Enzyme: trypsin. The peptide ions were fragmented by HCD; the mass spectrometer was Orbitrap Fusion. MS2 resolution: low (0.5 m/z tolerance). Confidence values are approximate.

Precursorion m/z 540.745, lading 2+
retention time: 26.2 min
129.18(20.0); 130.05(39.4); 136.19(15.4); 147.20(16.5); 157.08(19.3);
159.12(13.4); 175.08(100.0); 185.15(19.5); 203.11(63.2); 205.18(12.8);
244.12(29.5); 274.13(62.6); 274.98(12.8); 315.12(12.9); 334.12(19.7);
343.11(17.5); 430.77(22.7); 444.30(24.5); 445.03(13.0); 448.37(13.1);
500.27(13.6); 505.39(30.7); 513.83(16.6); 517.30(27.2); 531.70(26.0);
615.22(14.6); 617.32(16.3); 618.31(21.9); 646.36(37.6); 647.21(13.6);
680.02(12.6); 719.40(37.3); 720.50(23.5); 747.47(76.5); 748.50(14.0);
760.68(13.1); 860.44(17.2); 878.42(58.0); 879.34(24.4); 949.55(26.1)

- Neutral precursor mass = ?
  (m/z − 1.00728) × 2 = 1079.475 Da.

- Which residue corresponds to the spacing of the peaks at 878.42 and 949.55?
  The gap comes to 71.13. The residue that fits is alanine (A), residue mass 71.04.

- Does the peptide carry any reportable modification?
  No, nothing to report.

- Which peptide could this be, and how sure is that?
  {"MAMTEQDVR": "99%"}

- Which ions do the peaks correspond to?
  274.13 y2, 517.30 y4, 646.36 y5, 747.47 y6, 878.42 y7, 949.55 y8, 203.11 b2, 334.12 b3, 157.08 y1-H2O, 500.27 y4-NH3, 860.44 y7-H2O, 185.15 b2-H2O, 175.08 a2 or y1, 531.70 p-H2O++, 647.21 y5 isotope, 748.50 y6 isotope, 879.34 y7 isotope

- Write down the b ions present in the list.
  b2 and b3.

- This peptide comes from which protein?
  tRNA (cytidine/uridine-2'-O-)-methyltransferase TrmJ (trmJ, B7KUQ9), residues 218 to 226.

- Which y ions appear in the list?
  y2, y4, y5, y6, y7 and y8.